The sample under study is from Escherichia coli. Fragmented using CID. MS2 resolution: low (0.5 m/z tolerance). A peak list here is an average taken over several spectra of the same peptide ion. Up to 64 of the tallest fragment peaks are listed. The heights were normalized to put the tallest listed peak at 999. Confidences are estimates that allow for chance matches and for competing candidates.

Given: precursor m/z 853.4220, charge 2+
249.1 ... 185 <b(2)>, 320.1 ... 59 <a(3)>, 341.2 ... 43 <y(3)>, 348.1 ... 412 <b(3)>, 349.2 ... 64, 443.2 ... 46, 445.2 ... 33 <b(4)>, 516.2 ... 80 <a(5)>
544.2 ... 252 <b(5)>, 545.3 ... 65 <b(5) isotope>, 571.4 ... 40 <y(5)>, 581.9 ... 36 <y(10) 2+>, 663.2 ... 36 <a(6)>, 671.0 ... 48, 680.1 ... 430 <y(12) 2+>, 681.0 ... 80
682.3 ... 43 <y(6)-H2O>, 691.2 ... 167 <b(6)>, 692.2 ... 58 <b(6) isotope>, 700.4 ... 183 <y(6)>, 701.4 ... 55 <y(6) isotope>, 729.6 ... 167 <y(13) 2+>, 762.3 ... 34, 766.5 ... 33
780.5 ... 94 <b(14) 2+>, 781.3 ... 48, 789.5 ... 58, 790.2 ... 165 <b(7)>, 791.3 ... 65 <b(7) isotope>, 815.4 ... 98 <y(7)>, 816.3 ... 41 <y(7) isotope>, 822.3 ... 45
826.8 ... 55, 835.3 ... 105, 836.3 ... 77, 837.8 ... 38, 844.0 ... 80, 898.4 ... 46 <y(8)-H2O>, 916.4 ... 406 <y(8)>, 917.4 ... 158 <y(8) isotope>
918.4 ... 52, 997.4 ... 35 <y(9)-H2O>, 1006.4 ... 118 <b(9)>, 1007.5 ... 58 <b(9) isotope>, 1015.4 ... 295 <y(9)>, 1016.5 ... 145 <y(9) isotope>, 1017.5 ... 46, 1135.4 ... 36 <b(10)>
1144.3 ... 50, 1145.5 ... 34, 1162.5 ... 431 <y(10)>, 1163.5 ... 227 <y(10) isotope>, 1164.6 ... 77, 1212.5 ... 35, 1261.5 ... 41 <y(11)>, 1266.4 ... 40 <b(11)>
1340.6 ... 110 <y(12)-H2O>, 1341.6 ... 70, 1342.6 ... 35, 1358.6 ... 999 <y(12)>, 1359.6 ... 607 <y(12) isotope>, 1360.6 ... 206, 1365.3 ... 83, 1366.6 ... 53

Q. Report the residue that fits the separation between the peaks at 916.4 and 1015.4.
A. The residue matching the gap of 99.0 is valine (V), residue mass 99.1.

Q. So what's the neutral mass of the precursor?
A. By the relation M = (m/z − 1.00728) × 2, M is 1704.829 Da.

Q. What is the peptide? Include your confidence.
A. Q(pyro)HVPVFVTDEMVGHK (prob. 99%)

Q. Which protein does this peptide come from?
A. Small ribosomal subunit protein uS19 (rpsS, P0A7U3), residues 56 to 70.

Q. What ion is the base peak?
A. The annotation at m/z 1358.6 is y(12), which stands for the last 12 residues (PVFVTDEMVGHK), charge 1+.

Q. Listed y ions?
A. y3, y5, y6, y7, y8, y9, y10, y11, y12 and y13.